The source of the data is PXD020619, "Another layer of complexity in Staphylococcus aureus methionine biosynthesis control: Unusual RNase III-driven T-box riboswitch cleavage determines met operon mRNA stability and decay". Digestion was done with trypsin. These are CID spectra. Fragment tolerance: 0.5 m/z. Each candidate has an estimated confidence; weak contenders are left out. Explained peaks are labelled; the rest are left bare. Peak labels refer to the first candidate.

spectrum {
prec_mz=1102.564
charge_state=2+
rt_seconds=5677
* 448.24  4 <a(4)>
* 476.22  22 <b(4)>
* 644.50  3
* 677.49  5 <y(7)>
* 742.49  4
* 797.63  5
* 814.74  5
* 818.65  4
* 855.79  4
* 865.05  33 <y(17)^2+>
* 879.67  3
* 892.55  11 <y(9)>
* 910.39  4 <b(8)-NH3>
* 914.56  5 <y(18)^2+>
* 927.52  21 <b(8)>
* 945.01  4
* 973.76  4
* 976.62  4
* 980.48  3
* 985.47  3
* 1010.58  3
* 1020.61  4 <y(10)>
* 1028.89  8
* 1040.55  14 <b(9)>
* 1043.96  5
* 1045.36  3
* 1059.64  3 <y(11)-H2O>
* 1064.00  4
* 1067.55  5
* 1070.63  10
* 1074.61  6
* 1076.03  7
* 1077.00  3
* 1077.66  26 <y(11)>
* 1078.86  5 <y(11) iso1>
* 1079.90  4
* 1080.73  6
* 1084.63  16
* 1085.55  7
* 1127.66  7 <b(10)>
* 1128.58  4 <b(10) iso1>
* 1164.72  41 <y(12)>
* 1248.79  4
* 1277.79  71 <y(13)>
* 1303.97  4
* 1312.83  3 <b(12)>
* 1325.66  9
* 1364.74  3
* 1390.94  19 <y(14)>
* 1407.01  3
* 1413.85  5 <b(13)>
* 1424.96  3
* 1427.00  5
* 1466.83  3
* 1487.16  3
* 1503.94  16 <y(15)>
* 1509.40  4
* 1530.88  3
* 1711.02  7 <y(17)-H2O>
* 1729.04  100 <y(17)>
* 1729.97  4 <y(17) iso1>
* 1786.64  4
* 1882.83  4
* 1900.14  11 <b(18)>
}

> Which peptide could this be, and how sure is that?
M(ox)DNVPQLILSGQTNSTALGTK (confidence 99%)

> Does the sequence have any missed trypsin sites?
No site was missed.

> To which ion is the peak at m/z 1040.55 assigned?
The m/z 1040.55 peak is b(9), meaning the first 9 residues (MDNVPQLIL), charge 1+.